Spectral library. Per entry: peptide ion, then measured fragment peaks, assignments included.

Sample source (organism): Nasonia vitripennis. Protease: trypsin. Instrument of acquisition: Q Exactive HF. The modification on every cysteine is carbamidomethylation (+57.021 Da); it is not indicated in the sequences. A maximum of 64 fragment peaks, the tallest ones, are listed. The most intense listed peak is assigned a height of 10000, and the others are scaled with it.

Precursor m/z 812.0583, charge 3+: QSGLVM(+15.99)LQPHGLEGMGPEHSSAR
216.097 ... 593 <b2>; 223.107 ... 1030; 233.163 ... 658; 256.129 ... 556; 260.196 ... 600; 268.165 ... 864; 294.146 ... 845; 341.179 ... 933
369.172 ... 863 <b4-NH3>; 440.249 ... 603; 468.243 ... 862 <b5-NH3>; 479.261 ... 638; 486.290 ... 1224; 505.275 ... 1050; 523.287 ... 1064; 541.295 ... 652
541.781 ... 2705; 557.280 ... 642 <y5>; 598.329 ... 547; 615.280 ... 787 <b6-NH3>; 623.320 ... 801; 631.312 ... 589; 649.362 ... 572; 664.300 ... 552 <y13²⁺>
675.361 ... 2947; 685.289 ... 664; 687.370 ... 1825; 711.293 ... 1038; 732.832 ... 717 <y14²⁺>; 760.362 ... 1195; 770.372 ... 726; 772.350 ... 600 <y15-H2O²⁺>
779.377 ... 2180; 781.360 ... 2686 <y15²⁺>; 783.372 ... 704 <y7>; 784.719 ... 745; 798.374 ... 1068; 802.370 ... 589; 806.052 ... 1823 <precursor-H2O³⁺>; 824.374 ... 729
836.888 ... 942; 837.378 ... 610; 840.392 ... 1168 <y8>; 872.367 ... 614; 890.495 ... 585; 901.935 ... 871 <y17²⁺>; 902.424 ... 618; 911.459 ... 798
937.471 ... 589; 943.453 ... 862 <y18-CH4SO²⁺>; 975.455 ... 1678 <y18²⁺>; 985.501 ... 651; 992.973 ... 598; 1024.985 ... 1094 <y19²⁺>; 1028.453 ... 1013 <y10>; 1082.555 ... 10000
1110.044 ... 751 <y21²⁺>; 1148.551 ... 643; 1157.503 ... 832 <y11>; 1245.633 ... 8525; 1327.603 ... 914 <y13>; 1328.606 ... 1326; 1349.733 ... 799; 1561.712 ... 964 <y15>
Match confidence: confident

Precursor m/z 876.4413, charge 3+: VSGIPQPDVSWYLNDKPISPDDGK
187.107 ... 1091 <b2>; 187.144 ... 1219; 197.128 ... 1092; 198.124 ... 1114; 199.180 ... 1000; 204.133 ... 1094 <y2>; 215.139 ... 2674; 226.118 ... 9968 <b3-H2O>
243.133 ... 1706; 244.129 ... 3432 <b3>; 270.181 ... 901; 284.159 ... 1264; 310.212 ... 871; 311.208 ... 904; 329.218 ... 5882 <a4>; 357.215 ... 1083 <b4>
412.256 ... 4235; 526.303 ... 904; 531.237 ... 1804 <y5>; 537.265 ... 811 <int. PQPDV>; 606.325 ... 1133; 618.267 ... 1845 <y6>; 655.333 ... 792; 757.700 ... 857
760.414 ... 833; 768.408 ... 1192; 828.408 ... 3653 <y8>; 839.470 ... 995; 867.421 ... 816; 867.928 ... 1653 <y15²⁺>; 909.564 ... 2308; 917.455 ... 957 <y16²⁺>
954.490 ... 2427; 956.499 ... 1386 <y9>; 971.972 ... 933; 980.600 ... 1225; 1003.970 ... 2106; 1004.492 ... 4434; 1014.469 ... 879; 1023.493 ... 10000 <y18²⁺>
1050.485 ... 830; 1067.574 ... 2037; 1068.557 ... 813; 1085.509 ... 1251; 1095.038 ... 871; 1127.545 ... 868 <y20-NH3²⁺>; 1136.056 ... 4862 <y20²⁺>; 1179.564 ... 1555
1180.545 ... 921; 1185.575 ... 1148 <y11>; 1196.615 ... 1820; 1220.589 ... 1236; 1221.613 ... 1496; 1222.654 ... 1170; 1267.653 ... 1365; 1278.643 ... 786
1279.663 ... 1226; 1298.664 ... 1119 <y12>; 1339.630 ... 807; 1382.678 ... 1654; 1461.714 ... 1082 <y13>; 1483.730 ... 1816; 1734.816 ... 1097 <y15>; 2045.997 ... 986 <y18>
Match confidence: confident

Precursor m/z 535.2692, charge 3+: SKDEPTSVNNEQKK
129.102 ... 10000 <y1-H2O>; 130.086 ... 720 <y1-NH3>; 147.112 ... 1117 <y1>; 167.056 ... 1147; 171.113 ... 662; 181.097 ... 247; 191.102 ... 312; 198.124 ... 575 <b2-H2O>
199.108 ... 947 <b2-NH3>; 216.135 ... 1893 <b2>; 217.082 ... 668 <int. DE-CO>; 226.120 ... 260; 239.095 ... 774; 240.135 ... 346; 245.078 ... 336 <int. DE>; 268.128 ... 327
275.208 ... 888 <y2>; 281.052 ... 592; 299.062 ... 6826; 306.653 ... 330; 313.151 ... 249 <b3-H2O>; 323.681 ... 329 <y5²⁺>; 331.161 ... 652 <b3>; 355.160 ... 605
359.029 ... 613; 364.168 ... 621 <b7-H2O²⁺>; 373.171 ... 357 <b7²⁺>; 380.701 ... 546 <y6²⁺>; 401.169 ... 279; 415.036 ... 2261; 420.241 ... 258; 440.202 ... 263
460.203 ... 1027 <b4>; 474.252 ... 330; 503.107 ... 739; 524.274 ... 338 <y9²⁺>; 525.796 ... 268; 529.268 ... 326 <precursor-H2O³⁺>; 532.310 ... 363 <y4>; 563.794 ... 268 <y10-H2O²⁺>
564.290 ... 787 <y10-NH3²⁺>; 572.801 ... 5093 <y10²⁺>; 616.298 ... 306; 628.320 ... 812 <y11-H2O²⁺>; 628.813 ... 338 <y11-NH3²⁺>; 632.303 ... 272; 640.294 ... 671 <b6-H2O>; 646.349 ... 1488 <y5>
658.303 ... 566 <b6>; 686.312 ... 242; 694.835 ... 2133 <y12²⁺>; 726.339 ... 237; 727.327 ... 1414 <b7-H2O>; 729.310 ... 248; 743.368 ... 1532 <y6-NH3>; 745.334 ... 1749 <b7>
760.395 ... 4280 <y6>; 842.435 ... 272 <y7-NH3>; 859.466 ... 981 <y7>; 929.459 ... 354 <y8-NH3>; 946.496 ... 1412 <y8>; 1047.543 ... 267 <y9>; 1144.589 ... 846 <y10>; 1145.617 ... 320
Match confidence: confident

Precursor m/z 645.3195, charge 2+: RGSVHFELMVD
101.071 ... 389; 102.055 ... 328 <Imm-E>; 104.053 ... 386 <Imm-M>; 110.071 ... 2323 <Imm-H>; 120.081 ... 1180 <Imm-F>; 129.102 ... 2288; 130.086 ... 394; 136.075 ... 860
147.112 ... 787; 175.119 ... 813; 181.108 ... 964; 199.180 ... 742; 201.123 ... 271; 203.121 ... 534 <int. MV-CO>; 209.103 ... 2397; 227.174 ... 437
231.116 ... 462 <int. MV>; 233.113 ... 815 <y2>; 234.144 ... 682; 243.134 ... 230 <int. EL>; 245.131 ... 337 <int. LM>; 269.147 ... 620 <b5²⁺>; 272.171 ... 259; 304.175 ... 814
322.186 ... 750; 342.681 ... 824 <b6²⁺>; 347.227 ... 312; 390.200 ... 304 <int. FEL>; 393.205 ... 485; 400.229 ... 337 <b4>; 407.202 ... 6924 <b7²⁺>; 435.273 ... 533
449.747 ... 1287; 454.739 ... 238 <b8-H2O²⁺>; 462.257 ... 403; 463.744 ... 10000 <b8²⁺>; 515.268 ... 399; 529.263 ... 1099 <b9²⁺>; 537.289 ... 1113 <b5>; 548.355 ... 277
588.331 ... 241; 588.819 ... 367; 589.330 ... 255; 635.339 ... 212; 684.360 ... 297 <b6>; 734.368 ... 422; 740.345 ... 426; 813.397 ... 1013 <b7>
818.485 ... 230; 847.452 ... 260; 853.430 ... 495; 898.491 ... 223 <a8>; 926.482 ... 946 <b8>; 934.485 ... 371; 941.462 ... 367; 966.516 ... 378
1029.522 ... 332 <a9>; 1048.542 ... 769; 1057.522 ... 864 <b9>; 1062.544 ... 244; 1063.534 ... 412; 1079.596 ... 710; 1150.631 ... 337; 1151.630 ... 356
Match confidence: confident